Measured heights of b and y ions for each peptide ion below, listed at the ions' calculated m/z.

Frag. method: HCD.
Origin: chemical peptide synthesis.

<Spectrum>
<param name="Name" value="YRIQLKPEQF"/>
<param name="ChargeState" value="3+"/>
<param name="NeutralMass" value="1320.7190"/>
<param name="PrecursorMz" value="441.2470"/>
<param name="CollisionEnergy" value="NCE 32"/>
<mz>166.086 217.132 320.172 401.750 433.256 450.277 514.798 561.314 578.827 674.398 802.493</mz>
<intensity>100 4 67 4 25 41 21 52 6 77 64</intensity>
<label>"y1+" "b3++" "b2+" "b6++" "b3+" "b7++" "b8++" "b4+" "b9++" "b5+" "b6+"</label>
</Spectrum>

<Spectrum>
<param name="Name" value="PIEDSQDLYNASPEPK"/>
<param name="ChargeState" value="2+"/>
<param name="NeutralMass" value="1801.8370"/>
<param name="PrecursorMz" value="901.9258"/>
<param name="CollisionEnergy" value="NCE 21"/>
<mz>147.113 211.144 244.166 340.187 373.208 455.214 470.261 542.246 557.293 628.330 670.304 674.823 742.373 785.331 796.857 853.399 898.415 905.436 1018.520 1061.479 1133.547 1175.521 1246.559 1261.606 1333.591 1348.638 1463.665 1559.686 1592.708</mz>
<intensity>3 73 93 57 5 65 100 25 82 28 25 3 54 37 20 10 31 64 32 16 36 9 22 15 18 22 28 15 35</intensity>
<label>"y1+" "b2+" "y2+" "b3+" "y3+" "b4+" "y4+" "b5+" "y5+" "y6+" "b6+" "y12++" "y7+" "b7+" "y14++" "y15++" "b8+" "y8+" "y9+" "b9+" "y10+" "b10+" "b11+" "y11+" "b12+" "y12+" "y13+" "b14+" "y14+"</label>
</Spectrum>

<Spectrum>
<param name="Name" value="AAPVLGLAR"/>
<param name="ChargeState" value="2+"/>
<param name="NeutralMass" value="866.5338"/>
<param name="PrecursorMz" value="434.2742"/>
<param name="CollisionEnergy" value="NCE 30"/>
<mz>143.081 175.119 240.134 246.156 265.176 339.203 359.240 363.237 398.756 416.262 452.287 529.346 628.414 725.467 796.504</mz>
<intensity>7 4 4 2 1 2 3 56 1 36 1 100 27 26 1</intensity>
<label>"b2+" "y1+" "b3+" "y2+" "y5++" "b4+" "y3+" "y7++" "y8++" "y4+" "b5+" "y5+" "y6+" "y7+" "y8+"</label>
</Spectrum>

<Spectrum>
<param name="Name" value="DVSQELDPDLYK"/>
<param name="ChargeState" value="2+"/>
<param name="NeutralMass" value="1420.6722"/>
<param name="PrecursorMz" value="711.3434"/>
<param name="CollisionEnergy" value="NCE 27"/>
<mz>147.113 215.103 302.135 310.176 423.260 430.193 432.229 538.287 559.236 560.780 604.296 635.340 672.320 750.367 787.347 863.451 992.494 999.427 1112.511 1120.552 1207.584 1275.574</mz>
<intensity>10 43 13 18 9 6 1 2 20 5 14 100 5 50 5 57 74 1 2 11 35 1</intensity>
<label>"y1+" "b2+" "b3+" "y2+" "y3+" "b4+" "y7++" "y4+" "b5+" "y9++" "y10++" "y5+" "b6+" "y6+" "b7+" "y7+" "y8+" "b9+" "b10+" "y9+" "y10+" "b11+"</label>
</Spectrum>

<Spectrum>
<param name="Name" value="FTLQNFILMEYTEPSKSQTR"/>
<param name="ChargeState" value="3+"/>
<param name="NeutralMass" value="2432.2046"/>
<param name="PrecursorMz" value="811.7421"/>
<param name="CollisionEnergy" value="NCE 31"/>
<mz>175.119 249.123 276.167 362.207 402.222 466.743 490.266 491.257 517.267 598.799 604.309 619.352 663.320 706.384 728.840 751.377 785.383 803.437 841.925 864.461 915.459 932.480 972.480 977.545 1033.527 1036.510 1079.530 1093.052 1143.575 1196.591 1325.633 1456.674 1569.758 1682.842</mz>
<intensity>5 35 3 3 14 2 6 16 4 12 5 6 14 8 32 3 40 100 36 3 26 26 31 2 37 18 2 15 3 35 28 29 23 4</intensity>
<label>"y1+" "b2+" "y2+" "b3+" "y7++" "y8++" "b4+" "y4+" "y9++" "y10++" "b5+" "y5+" "y11++" "y6+" "y12++" "b6+" "y13++" "y7+" "y14++" "b7+" "y15++" "y8+" "y16++" "b8+" "y9+" "y17++" "b18++" "y18++" "y19++" "y10+" "y11+" "y12+" "y13+" "y14+"</label>
</Spectrum>

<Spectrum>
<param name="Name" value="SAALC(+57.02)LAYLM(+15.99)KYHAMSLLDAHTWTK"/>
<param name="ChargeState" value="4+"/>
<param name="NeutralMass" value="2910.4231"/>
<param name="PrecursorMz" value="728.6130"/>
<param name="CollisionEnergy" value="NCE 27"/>
<mz>147.113 159.076 230.114 248.160 336.677 343.198 372.195 434.240 503.228 535.287 616.312 651.829 672.346 685.347 687.348 687.349 688.013 701.349 723.690 742.368 743.383 755.877 766.047 803.741 837.409 857.085 858.410 894.780 901.456 918.459 942.138 963.497 971.495 974.974 1027.517 1031.516 1085.031 1113.048 1148.566 1171.611 1205.108 1302.651 1373.688</mz>
<intensity>24 62 95 8 10 22 21 7 13 15 10 7 21 8 19 19 14 13 12 36 23 8 45 70 6 100 52 42 7 40 7 6 21 8 8 15 21 18 15 15 6 7 9</intensity>
<label>"y1+" "b2+" "b3+" "y2+" "y5++" "b4+" "y6++" "y3+" "b5+" "y4+" "b6+" "y11++" "y5+" "b18+++" "y12++" "b7+" "y17+++" "b12++" "b19+++" "y18+++" "y6+" "y13++" "y19+++" "y20+++" "y14++" "y21+++" "y7+" "y22+++" "y15++" "y23+++" "y24+++" "b9+" "y8+" "y16++" "b18++" "y17++" "b19++" "y18++" "y19++" "y10+" "y20++" "y11+" "y12+"</label>
</Spectrum>

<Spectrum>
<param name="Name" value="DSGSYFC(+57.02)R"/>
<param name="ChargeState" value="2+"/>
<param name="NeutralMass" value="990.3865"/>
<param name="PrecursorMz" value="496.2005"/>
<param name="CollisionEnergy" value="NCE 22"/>
<mz>175.119 203.066 260.088 323.144 335.150 347.120 366.660 395.171 438.687 482.218 510.183 645.281 657.251 732.313 789.335 817.282</mz>
<intensity>6 52 10 11 29 33 5 15 11 93 8 88 4 39 100 2</intensity>
<label>"y1+" "b2+" "b3+" "y4++" "y2+" "b4+" "y5++" "y6++" "y7++" "y3+" "b5+" "y4+" "b6+" "y5+" "y6+" "b7+"</label>
</Spectrum>

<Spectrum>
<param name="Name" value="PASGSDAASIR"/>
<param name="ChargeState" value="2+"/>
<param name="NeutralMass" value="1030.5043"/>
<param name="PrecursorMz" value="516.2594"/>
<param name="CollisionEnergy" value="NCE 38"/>
<mz>169.097 175.119 256.129 288.203 313.151 375.235 446.272 515.210 517.309 632.336 719.368 776.390 863.422 934.459</mz>
<intensity>69 42 12 5 9 7 12 4 54 15 17 35 100 71</intensity>
<label>"b2+" "y1+" "b3+" "y2+" "b4+" "y3+" "y4+" "b6+" "y5+" "y6+" "y7+" "y8+" "y9+" "y10+"</label>
</Spectrum>

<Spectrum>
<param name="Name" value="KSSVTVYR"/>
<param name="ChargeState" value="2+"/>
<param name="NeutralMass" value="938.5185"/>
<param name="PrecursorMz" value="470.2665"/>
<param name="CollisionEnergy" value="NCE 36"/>
<mz>175.119 216.134 338.182 437.251 538.298 637.367 724.399 811.431</mz>
<intensity>37 5 3 6 22 13 46 100</intensity>
<label>"y1+" "b2+" "y2+" "y3+" "y4+" "y5+" "y6+" "y7+"</label>
</Spectrum>

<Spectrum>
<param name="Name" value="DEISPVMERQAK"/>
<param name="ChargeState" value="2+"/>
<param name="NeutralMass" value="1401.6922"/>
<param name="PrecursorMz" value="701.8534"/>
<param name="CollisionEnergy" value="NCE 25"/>
<mz>147.113 218.150 245.077 346.208 358.161 431.234 445.193 479.761 502.310 523.277 542.246 579.819 593.282 628.801 631.352 641.314 644.340 762.393 772.355 861.461 901.397 958.514 1045.546 1057.498 1158.630 1185.557 1256.594</mz>
<intensity>11 6 73 3 47 1 40 79 14 100 3 64 2 4 12 4 53 18 2 7 3 96 51 2 6 4 9</intensity>
<label>"y1+" "y2+" "b2+" "y3+" "b3+" "y7++" "b4+" "y8++" "y4+" "y9++" "b5+" "y10++" "b10++" "b11++" "y5+" "b6+" "y11++" "y6+" "b7+" "y7+" "b8+" "y8+" "y9+" "b9+" "y10+" "b10+" "b11+"</label>
</Spectrum>

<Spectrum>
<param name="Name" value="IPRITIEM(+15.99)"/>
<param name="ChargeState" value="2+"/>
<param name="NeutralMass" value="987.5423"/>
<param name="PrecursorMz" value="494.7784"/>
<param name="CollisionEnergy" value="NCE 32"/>
<mz>166.053 211.144 291.192 295.096 347.734 367.245 408.180 412.255 438.236 480.329 509.228 581.377 622.312 694.461 778.413 823.504 875.466</mz>
<intensity>100 1 3 16 1 10 3 2 7 5 1 44 1 59 8 83 48</intensity>
<label>"y1+" "b2+" "b5++" "y2+" "b6++" "b3+" "y3+" "b7++" "y7++" "b4+" "y4+" "b5+" "y5+" "b6+" "y6+" "b7+" "y7+"</label>
</Spectrum>

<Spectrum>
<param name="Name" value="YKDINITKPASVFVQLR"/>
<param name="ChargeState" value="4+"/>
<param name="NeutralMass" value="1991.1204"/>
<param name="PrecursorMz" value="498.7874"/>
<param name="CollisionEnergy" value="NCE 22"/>
<mz>144.605 175.119 208.634 258.169 288.203 292.166 317.663 331.703 374.205 381.237 382.217 407.193 411.228 416.262 424.729 444.250 453.610 488.777 493.273 508.798 515.330 520.277 526.296 568.982 572.822 610.360 616.338 623.369 634.320 662.398 665.872 679.911 736.933 739.406 747.404 761.467 788.940 848.451 852.970 976.546 1016.589 1144.636</mz>
<intensity>1 5 5 26 18 4 3 63 2 3 1 2 4 100 1 1 1 1 4 2 85 5 2 1 3 1 48 6 7 49 95 2 1 40 12 1 3 5 1 1 1 1</intensity>
<label>"y2++" "y1+" "y3++" "y4++" "y2+" "b2+" "b5++" "y5++" "b6++" "y6++" "b10+++" "b3+" "b11+++" "y3+" "b7++" "b12+++" "y12+++" "b8++" "b13+++" "y9++" "y4+" "b4+" "b14+++" "b15+++" "b10++" "y16+++" "b11++" "y11++" "b5+" "y5+" "b12++" "y12++" "y13++" "b13++" "b6+" "y6+" "b14++" "b7+" "b15++" "b8+" "y9+" "b10+"</label>
</Spectrum>

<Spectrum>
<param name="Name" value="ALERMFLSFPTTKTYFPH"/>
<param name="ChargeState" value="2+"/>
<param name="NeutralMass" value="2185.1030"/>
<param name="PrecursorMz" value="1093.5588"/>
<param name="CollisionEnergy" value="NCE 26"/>
<mz>156.077 253.130 400.198 563.261 664.309 748.381 792.404 812.432 861.465 893.963 948.497 967.498 1016.024 1091.552 1095.566 1293.666 1394.714 1933.988</mz>
<intensity>21 100 16 6 5 6 5 6 13 5 11 20 11 12 45 6 6 25</intensity>
<label>"y1+" "y2+" "y3+" "y4+" "y5+" "b6+" "y6+" "b14++" "b7+" "b15++" "b8+" "b16++" "b17++" "y9+" "b9+" "b11+" "b12+" "b16+"</label>
</Spectrum>

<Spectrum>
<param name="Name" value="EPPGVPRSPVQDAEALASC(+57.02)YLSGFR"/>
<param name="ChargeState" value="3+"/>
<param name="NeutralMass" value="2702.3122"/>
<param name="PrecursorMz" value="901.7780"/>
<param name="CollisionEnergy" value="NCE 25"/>
<mz>175.119 227.103 379.209 466.241 495.229 579.325 587.290 730.362 742.388 765.881 822.423 857.942 893.925 901.458 989.451 1060.488 1063.005 1064.018 1119.547 1173.572 1190.589 1239.116 1244.609 1444.689</mz>
<intensity>16 6 15 21 4 25 8 10 18 17 28 16 6 100 68 63 30 12 8 24 45 57 18 10</intensity>
<label>"y1+" "b2+" "y3+" "y4+" "y8++" "y5+" "y10++" "b14++" "y6+" "b15++" "b16++" "b17++" "y16++" "b18++" "y8+" "y9+" "b20++" "y19++" "b21++" "y10+" "y22++" "y23++" "y11+" "y13+"</label>
</Spectrum>